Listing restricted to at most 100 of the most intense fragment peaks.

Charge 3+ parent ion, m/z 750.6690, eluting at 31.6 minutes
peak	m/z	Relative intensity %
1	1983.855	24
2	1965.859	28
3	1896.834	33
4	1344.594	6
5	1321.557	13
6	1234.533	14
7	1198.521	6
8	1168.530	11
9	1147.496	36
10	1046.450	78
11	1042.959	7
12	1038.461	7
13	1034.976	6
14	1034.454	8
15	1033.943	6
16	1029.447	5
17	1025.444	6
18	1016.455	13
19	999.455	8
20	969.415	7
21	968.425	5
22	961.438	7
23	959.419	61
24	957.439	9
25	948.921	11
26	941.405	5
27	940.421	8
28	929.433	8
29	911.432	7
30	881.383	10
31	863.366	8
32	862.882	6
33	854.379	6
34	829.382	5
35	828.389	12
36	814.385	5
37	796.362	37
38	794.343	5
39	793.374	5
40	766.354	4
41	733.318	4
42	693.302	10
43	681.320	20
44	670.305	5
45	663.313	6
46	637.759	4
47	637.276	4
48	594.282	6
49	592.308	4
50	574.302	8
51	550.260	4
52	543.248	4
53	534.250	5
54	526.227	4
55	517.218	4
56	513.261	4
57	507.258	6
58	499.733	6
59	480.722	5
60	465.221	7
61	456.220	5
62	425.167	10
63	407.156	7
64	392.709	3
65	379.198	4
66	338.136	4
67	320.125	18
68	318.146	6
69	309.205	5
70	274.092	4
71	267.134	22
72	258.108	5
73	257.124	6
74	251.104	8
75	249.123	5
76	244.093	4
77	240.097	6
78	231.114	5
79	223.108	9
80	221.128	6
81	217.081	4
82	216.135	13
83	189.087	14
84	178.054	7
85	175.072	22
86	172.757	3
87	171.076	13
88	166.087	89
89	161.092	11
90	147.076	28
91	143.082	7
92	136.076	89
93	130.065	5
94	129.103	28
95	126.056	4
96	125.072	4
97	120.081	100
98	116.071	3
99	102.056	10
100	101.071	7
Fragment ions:
- y1+ +F, 166.087
- y2+ +T, 267.134
- y7+, 796.362
- y8+ +Y, 959.419
- y9+ +S, 1046.450
- y10+ +T, 1147.496
- y11+ +S, 1234.533
- y12+ +S, 1321.557
- y18++, 1038.461
- b2+ +SS, 175.072
- b3+ +Y, 338.136
- b4+ +S, 425.167
- b6+ +KQ, 681.320
- b7+ +F, 828.389
- b8+ +T, 929.433
- b8++, 465.221
- b9+ +S, 1016.455
- b15++, 862.882
- b17+ +GD, 1896.834
- b17++, 948.921
- b18+ +S, 1983.855
- b19++ +T, 1042.959
- y2-H2O+, 249.123
- y8-H2O+, 941.405
- b3-H2O+, 320.125
- b4-H2O+, 407.156
- b6-H2O+, 663.313
- b8-H2O+, 911.432
- b8-H2O++, 456.220
- b9-NH3+, 999.455
- b9-H2O++, 499.733
- b10-H2O++, 543.248
- b15-NH3++, 854.379
- b17-NH3++, 940.421
- b18-H2O+, 1965.859
- b19-H2O++, 1033.943
- b19-NH3++, 1034.454
- a2+, 147.076
- int. TS-CO, 161.092
- int. TS-H2O, 171.076
- int. TS, 189.087
- int. SK, 216.135
- int. SY-CO, 223.108
- int. SY, 251.104
- int. YSK, 379.198
- int. YSKQ, 507.258
- imm. Q, 101.071
- imm. F, 120.081
- imm. Y, 136.076
First choice: SSYSKQFTSSTSYNRGDSTF
Confidence: 99%
Modifications: none | Monoisotopic mass: 2248.9873 Da | Precursor error: -0.9 ppm | Share of listed intensity explained: 76% | Bond coverage: 15 of 19 | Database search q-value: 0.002

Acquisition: Species sampled: Homo sapiens. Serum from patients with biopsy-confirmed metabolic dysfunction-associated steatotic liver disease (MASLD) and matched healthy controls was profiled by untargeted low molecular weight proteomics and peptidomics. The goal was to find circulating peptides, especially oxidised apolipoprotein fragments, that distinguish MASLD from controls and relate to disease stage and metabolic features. Experimental condition: material: serum. No protease step here; the peptides were measured undigested. Instrument = Q Exactive.